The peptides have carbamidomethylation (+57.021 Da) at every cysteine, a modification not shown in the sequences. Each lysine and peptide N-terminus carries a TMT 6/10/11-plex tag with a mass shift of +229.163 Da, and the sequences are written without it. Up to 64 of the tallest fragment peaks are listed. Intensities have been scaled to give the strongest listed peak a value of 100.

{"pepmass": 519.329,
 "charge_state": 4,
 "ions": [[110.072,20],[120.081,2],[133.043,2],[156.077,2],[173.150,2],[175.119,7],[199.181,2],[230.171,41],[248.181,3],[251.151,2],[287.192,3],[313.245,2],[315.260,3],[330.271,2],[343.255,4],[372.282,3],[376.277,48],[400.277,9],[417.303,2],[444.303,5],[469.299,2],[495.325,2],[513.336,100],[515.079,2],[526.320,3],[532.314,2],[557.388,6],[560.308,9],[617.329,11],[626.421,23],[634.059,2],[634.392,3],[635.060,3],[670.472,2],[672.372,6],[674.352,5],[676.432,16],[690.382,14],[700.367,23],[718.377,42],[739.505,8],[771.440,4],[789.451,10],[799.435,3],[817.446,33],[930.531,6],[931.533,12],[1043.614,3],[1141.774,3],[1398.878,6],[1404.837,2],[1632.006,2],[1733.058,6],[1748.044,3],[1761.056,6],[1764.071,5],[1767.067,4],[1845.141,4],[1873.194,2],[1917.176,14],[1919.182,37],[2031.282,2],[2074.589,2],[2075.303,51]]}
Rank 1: LTLLNKAADKGSR
How sure: 0.90
Next best: n/a
Backbone bonds with an ion: 7 of 12 | Taxon: Homo sapiens | Observed mass: 2073.287 Da | Stretches of unproven order: N5-K6, A7-D9, K10-S12
Fragment annotation: 175.119: y_1; 230.171: intact tag; 315.260: a_1; 343.255: b_1; 444.303: b_2; 515.079: parent-NH3 4+; 557.388: b_3; 670.472: b_4; 676.432: y_4; 1141.774: b_6; 1398.878: b_9; 1404.837: y_9

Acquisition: Source organism: Homo sapiens. Experimental condition: strain: iPSC line with NKX2-1 GFP and SFTPC tdTomato reporters; material: iPSC-derived alveolar epithelial type 2 cells; genotype: doxycycline-inducible KRAS G12D in AAVS1; extract: whole proteome; tmt mix: doxycycline vs vehicle. Enzyme: trypsin. The instrument in this experiment was Q Exactive HF-X. These are deconvoluted peaks, so an ion of higher charge, the precursor included, can appear at its 1+ m/z.